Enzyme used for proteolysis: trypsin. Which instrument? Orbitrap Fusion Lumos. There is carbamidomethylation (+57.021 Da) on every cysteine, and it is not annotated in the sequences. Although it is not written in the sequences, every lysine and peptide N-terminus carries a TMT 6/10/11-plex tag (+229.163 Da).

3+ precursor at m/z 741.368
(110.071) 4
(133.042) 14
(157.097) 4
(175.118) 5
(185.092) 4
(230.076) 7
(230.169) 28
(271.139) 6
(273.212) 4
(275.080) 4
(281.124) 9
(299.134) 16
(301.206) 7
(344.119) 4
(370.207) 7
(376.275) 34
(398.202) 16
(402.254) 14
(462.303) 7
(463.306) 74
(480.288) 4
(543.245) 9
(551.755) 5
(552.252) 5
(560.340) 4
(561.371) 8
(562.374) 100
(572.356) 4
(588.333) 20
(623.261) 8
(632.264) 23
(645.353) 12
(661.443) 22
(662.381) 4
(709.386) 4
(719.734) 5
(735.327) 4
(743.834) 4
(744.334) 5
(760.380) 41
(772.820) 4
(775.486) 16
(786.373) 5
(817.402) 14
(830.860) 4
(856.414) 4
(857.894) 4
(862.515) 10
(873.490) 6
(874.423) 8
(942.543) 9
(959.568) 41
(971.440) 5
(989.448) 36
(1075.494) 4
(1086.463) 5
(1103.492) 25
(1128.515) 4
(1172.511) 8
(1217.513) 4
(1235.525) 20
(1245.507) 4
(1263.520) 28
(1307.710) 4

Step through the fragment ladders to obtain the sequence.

The precursor ion (m/z 741.368, charge 3+) has a neutral mass of 2221.082 Da.

Reading from the C-terminal end, the y series starts at water plus a proton (19.018):
y1 376.275: +357.257 = K(+229.16)
y2 463.306: +87.031 = S
y3 562.374: +99.068 = V
y4 661.443: +99.069 = V
y5 775.486: +114.043 = N
y6 862.515: +87.029 = S
y7 959.568: +97.053 = P
Going from the last y ion to the whole peptide (MH+): 1262.52 = a stretch of undetermined residues

b series read N-terminus first; origin at a proton (1.007):
b1 301.206: +300.199 = A with the terminal +229.16
b2 402.254: +101.048 = T
b3 588.333: +186.079 = W
b4 645.353: +57.020 = G
b5 760.380: +115.027 = D
b6 817.402: +57.022 = G
b7 874.423: +57.021 = G
b8 989.448: +115.025 = D
b9 1103.492: +114.044 = N
b10 1263.520: +160.028 = C(+57.02)

Match: ATWGDGGDNCPSNVVSK, calculated mass 2221.084 Da.

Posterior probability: 99%
Ion assignments: y1 376.275 | y2 463.306 | y3 562.374 | y4 661.443 | y5 775.486 | y6 862.515 | y7 959.568 | y7²⁺ 480.288 | b1 301.206 | b2 402.254 | b3 588.333 | b4 645.353 | b5 760.380 | b6 817.402 | b7 874.423 | b8 989.448 | b9 1103.492 | b10 1263.520 | y7-NH3 942.543 | b7-H2O 856.414 | b8-H2O 971.440 | b9-NH3 1086.463 | b10-H2O 1245.507 | a1 273.212 | a3 560.340 | a9 1075.494 | a10 1235.525 | internal PS-CO 157.097 | internal PS 185.092 | internal DN 230.076 | internal NC 275.080 | internal PSN-H2O 281.124 | internal PSN 299.134 | internal GGDN 344.119 | internal PSNV 398.202 | Imm-C(cam) 133.042 | tag ion 230.169